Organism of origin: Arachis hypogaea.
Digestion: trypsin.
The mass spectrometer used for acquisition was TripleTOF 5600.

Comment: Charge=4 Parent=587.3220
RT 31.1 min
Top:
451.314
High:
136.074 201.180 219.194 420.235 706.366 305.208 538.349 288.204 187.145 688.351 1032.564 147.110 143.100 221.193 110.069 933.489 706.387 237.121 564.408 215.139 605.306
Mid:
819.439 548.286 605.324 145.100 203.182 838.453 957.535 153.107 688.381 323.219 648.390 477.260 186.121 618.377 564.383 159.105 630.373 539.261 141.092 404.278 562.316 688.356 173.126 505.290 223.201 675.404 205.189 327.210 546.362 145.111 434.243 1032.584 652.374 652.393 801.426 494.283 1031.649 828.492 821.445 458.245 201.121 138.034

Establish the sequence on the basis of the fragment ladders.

The uncharged mass of the precursor at m/z 587.3220 (4+) is 2345.259 Da.

y ladder, starting at 19.018 for water plus a proton, read from the C-terminus:
y1 451.314: +432.296 = K(+304.21)
y2 538.349: +87.035 = S
y3 652.393: +114.044 = N
y? 838.453: +186.060 = possibly W, or A + D, or E + G
How far from the last y ion to MH+? 1507.81 = a gap (residues unknown)

b ions: N-terminus first, starting mass one proton (1.007):
b1 420.235: +419.228 = D with the terminal +304.21
b2 477.260: +57.025 = G
b3 605.324: +128.064 = Q
b4 706.366: +101.042 = T
b5 819.439: +113.073 = L/I
b6 933.489: +114.050 = N
b7 1032.564: +99.075 = V

Between the cleavages of b 1032.564 and y 838.453, by the precursor mass: 476.26 = a gap (residues unknown)

These steps get as far as [iTRAQ8plex]-DGQTLNV[476.26][186.060]NSK[iTRAQ8plex], leaving the gaps open. I and L are not distinguished.

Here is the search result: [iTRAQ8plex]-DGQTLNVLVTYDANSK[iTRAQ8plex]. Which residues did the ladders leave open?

476.26 Da is LVTY, whose residues add up to 476.263.
186.060 Da is DA, whose residues add up to 186.064.
Total: 2345.269 Da calculated, 2345.259 Da from the precursor.

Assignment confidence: 0.99
Fragment matches: 451.314 is y1; 538.349 is y2; 652.393 is y3; 838.453 is y5; 420.235 is b1; 477.260 is b2; 605.324 is b3; 706.366 is b4; 819.439 is b5; 933.489 is b6; 1032.564 is b7; 821.445 is y5-NH3; 688.356 is b4-H2O; 801.426 is b5-H2O; 136.074 is imm Y